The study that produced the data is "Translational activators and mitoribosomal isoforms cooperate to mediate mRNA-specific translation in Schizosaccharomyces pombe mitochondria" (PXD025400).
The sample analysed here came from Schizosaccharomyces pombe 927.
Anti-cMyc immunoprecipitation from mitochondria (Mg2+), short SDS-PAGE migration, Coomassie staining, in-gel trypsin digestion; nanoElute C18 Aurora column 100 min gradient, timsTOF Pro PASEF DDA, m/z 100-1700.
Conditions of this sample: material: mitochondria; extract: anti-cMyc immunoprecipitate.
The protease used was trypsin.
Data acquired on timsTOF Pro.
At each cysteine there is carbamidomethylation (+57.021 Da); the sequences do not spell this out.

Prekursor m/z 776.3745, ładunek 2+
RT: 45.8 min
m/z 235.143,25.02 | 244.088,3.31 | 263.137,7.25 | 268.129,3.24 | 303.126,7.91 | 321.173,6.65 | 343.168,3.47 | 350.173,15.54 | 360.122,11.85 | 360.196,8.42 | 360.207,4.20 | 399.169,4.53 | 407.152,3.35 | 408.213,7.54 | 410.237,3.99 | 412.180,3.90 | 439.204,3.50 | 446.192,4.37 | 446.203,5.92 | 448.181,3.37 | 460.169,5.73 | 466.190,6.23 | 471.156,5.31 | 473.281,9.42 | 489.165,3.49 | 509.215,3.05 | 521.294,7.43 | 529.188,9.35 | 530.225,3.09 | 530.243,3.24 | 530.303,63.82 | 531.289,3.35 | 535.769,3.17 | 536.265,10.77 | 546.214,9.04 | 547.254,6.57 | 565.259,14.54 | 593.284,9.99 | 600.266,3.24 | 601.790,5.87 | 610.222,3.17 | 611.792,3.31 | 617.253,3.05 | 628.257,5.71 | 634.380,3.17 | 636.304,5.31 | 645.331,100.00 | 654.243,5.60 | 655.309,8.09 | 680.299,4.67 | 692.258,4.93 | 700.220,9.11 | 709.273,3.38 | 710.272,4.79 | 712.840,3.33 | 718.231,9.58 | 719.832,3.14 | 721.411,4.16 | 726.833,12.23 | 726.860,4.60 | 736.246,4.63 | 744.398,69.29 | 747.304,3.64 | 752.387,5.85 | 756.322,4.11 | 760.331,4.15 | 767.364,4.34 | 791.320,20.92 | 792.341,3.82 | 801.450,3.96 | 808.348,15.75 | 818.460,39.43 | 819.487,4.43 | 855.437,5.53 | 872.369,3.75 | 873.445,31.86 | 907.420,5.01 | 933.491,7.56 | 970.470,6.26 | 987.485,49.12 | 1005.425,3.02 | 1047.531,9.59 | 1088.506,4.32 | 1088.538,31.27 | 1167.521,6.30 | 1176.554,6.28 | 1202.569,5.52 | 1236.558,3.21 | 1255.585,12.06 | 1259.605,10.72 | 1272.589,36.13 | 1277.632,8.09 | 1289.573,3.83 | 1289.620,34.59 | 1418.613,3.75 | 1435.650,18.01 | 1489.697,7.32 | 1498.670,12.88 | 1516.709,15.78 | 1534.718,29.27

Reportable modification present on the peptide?
Yes, the peptide has deamidation on N9.

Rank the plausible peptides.
#1 VYSNTNEVN[+0.9840]GLQGR (confident)

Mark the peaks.
645.331 y6, 744.398 y7, 530.303 y5, 987.485 y9, 1272.589 y12-NH3, 1289.620 y12, 873.445 y8, 1088.538 y10, 235.143 a2, 791.320 b7-NH3, 1435.650 y13-NH3, 808.348 b7, 350.173 b3, 565.259 b5, 726.833 y13 2+, 536.265 y10-NH3 2+, 593.284 y11-NH3 2+, 473.281 y4, 360.196 y3, 263.137 b2, 547.254 b5-H2O, 970.470 y9-NH3, 466.190 int(YSNT), 446.203 b4-H2O, 601.790 y11 2+, 855.437 y8-H2O, 1202.569 y11, 636.304 y12-H2O 2+, 907.420 b8, 767.364 prec-H2O 2+, 343.168 y3-NH3, 535.769 y10-H2O 2+, 1005.425 b9-NH3

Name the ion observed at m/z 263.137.
The m/z 263.137 peak is b2, meaning the first 2 residues (VY), charge 1+.

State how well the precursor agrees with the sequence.
Theoretical m/z 776.3735; mass error +1.3 ppm.

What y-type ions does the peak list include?
y3, y4, y5, y6, y7, y8, y9, y10, y11, y12 and y13.